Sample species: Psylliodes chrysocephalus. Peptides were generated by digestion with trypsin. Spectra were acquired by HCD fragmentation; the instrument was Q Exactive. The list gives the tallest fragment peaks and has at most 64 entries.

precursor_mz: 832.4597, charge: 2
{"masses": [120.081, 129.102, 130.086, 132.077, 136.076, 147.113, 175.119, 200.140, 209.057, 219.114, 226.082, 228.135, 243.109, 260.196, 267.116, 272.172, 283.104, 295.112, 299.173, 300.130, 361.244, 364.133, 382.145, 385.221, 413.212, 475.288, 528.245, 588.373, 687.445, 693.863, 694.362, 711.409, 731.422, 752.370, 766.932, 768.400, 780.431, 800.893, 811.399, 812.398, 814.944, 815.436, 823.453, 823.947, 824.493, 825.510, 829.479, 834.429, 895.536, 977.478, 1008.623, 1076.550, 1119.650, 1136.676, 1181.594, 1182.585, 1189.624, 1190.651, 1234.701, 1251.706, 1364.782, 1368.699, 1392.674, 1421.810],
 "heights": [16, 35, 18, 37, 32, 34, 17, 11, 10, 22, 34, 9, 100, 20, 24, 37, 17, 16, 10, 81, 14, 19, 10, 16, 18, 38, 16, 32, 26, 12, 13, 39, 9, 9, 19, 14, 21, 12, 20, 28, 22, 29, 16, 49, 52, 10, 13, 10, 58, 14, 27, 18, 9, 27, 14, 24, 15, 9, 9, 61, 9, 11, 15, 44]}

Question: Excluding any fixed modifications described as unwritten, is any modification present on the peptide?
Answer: No reportable modification.

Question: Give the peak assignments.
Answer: y1 +K = 147.113, y2 +I = 260.196, y3 +T = 361.244, y4 +N = 475.288, y5 +I = 588.373, y6 +V = 687.445, y7 +H = 824.493, y8 +A = 895.536, y9 +L = 1008.623, y10 +Q = 1136.676, y11 +D = 1251.706, y12 +I = 1364.782, y13 +G = 1421.810, y13^2 = 711.409, b2 +NQ = 243.109, b3 +G = 300.130, b4 +I = 413.212, b5 +D = 528.245, b9 = 977.478, b10 +V = 1076.550, b11 +I = 1189.624, y1-H2O = 129.102, y1-NH3 = 130.086, y10-NH3 = 1119.650, y14-NH3^2 = 766.932, b2-NH3 = 226.082, b3-NH3 = 283.104, b13-H2O^2 = 693.863, b13-NH3^2 = 694.362, a4 = 385.221, p-H2O^2 = 823.453, p-NH3^2 = 823.947, int. IN-CO = 200.140, int. IN = 228.135, int. QGI = 299.173

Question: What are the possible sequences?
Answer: NQGIDQLAHVINTIK
Confidence in the match: 0.99

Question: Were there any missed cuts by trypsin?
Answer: Count: 0.

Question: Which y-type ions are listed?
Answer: y1, y2, y3, y4, y5, y6, y7, y8, y9, y10, y11, y12 and y13.

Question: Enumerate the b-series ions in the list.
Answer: b2, b3, b4, b5, b9, b10 and b11.

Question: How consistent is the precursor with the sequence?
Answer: Computed m/z 832.4599, giving -0.3 ppm error.